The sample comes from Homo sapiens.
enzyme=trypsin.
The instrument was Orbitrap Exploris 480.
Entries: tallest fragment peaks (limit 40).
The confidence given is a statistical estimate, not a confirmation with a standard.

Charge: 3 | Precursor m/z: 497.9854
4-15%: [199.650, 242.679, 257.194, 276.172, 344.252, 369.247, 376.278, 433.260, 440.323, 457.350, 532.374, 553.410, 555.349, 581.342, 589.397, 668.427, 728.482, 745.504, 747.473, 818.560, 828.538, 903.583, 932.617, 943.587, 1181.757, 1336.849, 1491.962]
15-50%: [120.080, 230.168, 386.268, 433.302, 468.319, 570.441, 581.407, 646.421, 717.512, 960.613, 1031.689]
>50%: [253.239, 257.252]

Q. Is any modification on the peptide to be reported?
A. Yes - a TMT 6/10/11-plex tag on the N-terminus and a TMT 6/10/11-plex tag on K10.

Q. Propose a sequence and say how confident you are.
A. (+229.16)-RVIFTGGVGK(+229.16) (99%)

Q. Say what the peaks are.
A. y1 = 376.278 | y2 = 433.302 | y3 = 532.374 | y4 = 589.397 | y5 = 646.421 | y6 = 747.473 | b1 = 386.268 | b4 = 745.504 | b6 = 903.583 | b7 = 960.613 | b2-NH3 = 468.319 | b3-NH3 = 581.407 | b4-NH3 = 728.482 | b5-H2O = 828.538 | b7-NH3 = 943.587 | a2 = 457.350 | a3 = 570.441 | a4 = 717.512 | precursor = 1491.962 | F immonium = 120.080